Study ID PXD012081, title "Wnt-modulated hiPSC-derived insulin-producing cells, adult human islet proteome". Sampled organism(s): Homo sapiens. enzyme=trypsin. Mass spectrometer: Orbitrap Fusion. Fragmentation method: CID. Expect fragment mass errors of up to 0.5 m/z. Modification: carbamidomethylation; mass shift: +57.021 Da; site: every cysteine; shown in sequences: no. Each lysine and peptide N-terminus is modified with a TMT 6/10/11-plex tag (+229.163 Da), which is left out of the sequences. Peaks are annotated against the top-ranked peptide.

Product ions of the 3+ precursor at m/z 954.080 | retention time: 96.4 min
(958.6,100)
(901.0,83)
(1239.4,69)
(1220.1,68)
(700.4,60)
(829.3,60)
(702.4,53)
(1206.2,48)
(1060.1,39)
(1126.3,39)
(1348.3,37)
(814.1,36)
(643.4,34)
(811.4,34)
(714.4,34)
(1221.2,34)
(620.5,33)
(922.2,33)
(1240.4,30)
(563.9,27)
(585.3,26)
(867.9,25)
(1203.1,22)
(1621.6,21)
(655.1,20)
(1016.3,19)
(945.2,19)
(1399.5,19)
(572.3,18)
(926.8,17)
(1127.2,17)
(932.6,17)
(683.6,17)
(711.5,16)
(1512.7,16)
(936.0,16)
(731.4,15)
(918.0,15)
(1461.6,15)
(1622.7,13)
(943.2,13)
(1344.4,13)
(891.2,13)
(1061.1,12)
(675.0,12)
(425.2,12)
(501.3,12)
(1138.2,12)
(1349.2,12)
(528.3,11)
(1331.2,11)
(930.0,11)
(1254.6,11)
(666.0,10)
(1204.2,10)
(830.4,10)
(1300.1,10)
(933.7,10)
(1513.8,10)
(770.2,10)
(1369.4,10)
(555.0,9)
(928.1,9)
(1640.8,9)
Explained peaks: 425.2 [y3], 585.3 [y4], 814.1 [y6], 945.2 [y7], 1060.1 [y8], 1220.1 [y9], 1348.3 [y10], 675.0 [y10++], 1461.6 [y11], 731.4 [y11++], 1621.6 [y12], 811.4 [y12++], 867.9 [y13++], 1016.3 [y16++], 501.3 [b3], 572.3 [b4], 643.4 [b5], 714.4 [b6], 829.3 [b7], 528.3 [b9++], 1126.3 [b10], 1239.4 [b11], 620.5 [b11++], 1399.5 [b12], 1512.7 [b13], 1640.8 [b14], 901.0 [b15++], 958.6 [b16++], 1300.1 [b21++], 700.4 [b12++ or y5], 830.4 [b7 isotope], 1061.1 [y8 isotope], 1127.2 [b10 isotope], 1221.2 [y9 isotope], 1240.4 [b11 isotope], 1349.2 [y10 isotope], 1513.8 [b13 isotope], 1622.7 [y12 isotope]
Top hit: AAEAAADEPALCLQCDMNDCYSR
Conf.: 99%
Mods: only the fixed ones | Calculated mass: 2859.2135 Da | Explained intensity: 71% | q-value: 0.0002 | Source protein: DNA-binding protein inhibitor ID-4 (ID4, P47928) | Species: Homo sapiens | Neutral mass: 2859.218 Da